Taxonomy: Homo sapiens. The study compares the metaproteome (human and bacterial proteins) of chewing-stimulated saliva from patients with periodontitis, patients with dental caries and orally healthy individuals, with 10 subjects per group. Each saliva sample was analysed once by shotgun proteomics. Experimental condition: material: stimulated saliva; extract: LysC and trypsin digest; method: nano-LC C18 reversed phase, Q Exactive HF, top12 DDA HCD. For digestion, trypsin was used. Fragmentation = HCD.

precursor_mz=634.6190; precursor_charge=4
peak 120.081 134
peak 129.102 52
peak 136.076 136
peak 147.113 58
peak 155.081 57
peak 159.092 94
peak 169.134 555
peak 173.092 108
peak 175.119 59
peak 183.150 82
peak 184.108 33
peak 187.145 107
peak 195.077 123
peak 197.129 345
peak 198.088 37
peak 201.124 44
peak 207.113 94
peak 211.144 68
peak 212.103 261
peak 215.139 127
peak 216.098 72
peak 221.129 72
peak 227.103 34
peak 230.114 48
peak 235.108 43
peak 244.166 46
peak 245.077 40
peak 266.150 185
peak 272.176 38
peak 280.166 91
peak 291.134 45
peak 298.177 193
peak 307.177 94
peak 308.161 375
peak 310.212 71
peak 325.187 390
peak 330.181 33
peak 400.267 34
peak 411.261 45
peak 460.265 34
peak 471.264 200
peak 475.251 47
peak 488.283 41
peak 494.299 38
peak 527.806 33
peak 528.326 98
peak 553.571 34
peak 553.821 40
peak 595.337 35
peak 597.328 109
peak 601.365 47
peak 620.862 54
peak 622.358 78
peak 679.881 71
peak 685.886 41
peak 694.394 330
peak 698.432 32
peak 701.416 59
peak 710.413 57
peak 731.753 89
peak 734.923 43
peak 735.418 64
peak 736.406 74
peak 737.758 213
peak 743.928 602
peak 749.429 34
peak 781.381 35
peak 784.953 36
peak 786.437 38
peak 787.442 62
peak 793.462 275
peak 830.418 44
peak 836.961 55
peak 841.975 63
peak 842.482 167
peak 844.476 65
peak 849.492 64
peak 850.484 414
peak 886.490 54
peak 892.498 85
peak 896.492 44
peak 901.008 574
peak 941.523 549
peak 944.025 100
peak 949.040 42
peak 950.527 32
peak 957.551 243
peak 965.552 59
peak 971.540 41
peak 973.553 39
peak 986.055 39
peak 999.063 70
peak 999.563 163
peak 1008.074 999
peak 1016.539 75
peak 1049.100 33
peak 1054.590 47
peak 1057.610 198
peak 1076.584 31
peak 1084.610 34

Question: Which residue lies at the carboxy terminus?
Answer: Lysine, K.

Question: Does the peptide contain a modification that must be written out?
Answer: Modifications to report: none.

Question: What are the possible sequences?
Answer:
#1 NPLPVTLTNVVFRLEGSGLQRPK, 99%

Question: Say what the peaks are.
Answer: immonium F (120.081), y1-H2O (129.102), y1 (147.113), internal-PV-CO (169.134), internal-PL-CO (183.150), a2 (184.108), internal-TL-CO (187.145), b2-NH3 (195.077), internal-PV (197.129), internal-TN-H2O (198.088), internal-VT (201.124), internal-PL (211.144), b2 (212.103), internal-TL (215.139), internal-TN (216.098), y2 (244.166), internal-PVT-H2O (280.166), internal-PVT (298.177), b3-H2O (307.177), b3-NH3 (308.161), internal-LPV (310.212), b3 (325.187), y3 (400.267), internal-LPVT (411.261), y4 (528.326), y20++++ (553.571), y20++++ M+1 (553.821), y11++ (620.862), b6 (622.358), y12-NH3++ (685.886), y12++ (694.394), y6 (698.432), y13-H2O++ (734.923), y13-NH3++ (735.418), y20+++ (737.758), y13++ (743.928), y14-NH3++ (784.953), y14++ (793.462), y15-NH3++ (841.975), y8 (842.482), y15++ (850.484), y16-NH3++ (892.498), y16++ (901.008), y17-NH3++ (949.040), b9 (950.527), y17++ (957.551), y18-H2O++ (999.063), y18-NH3++ (999.563), y18++ (1008.074), y19-NH3++ (1049.100), y19++ (1057.610), y10 (1084.610)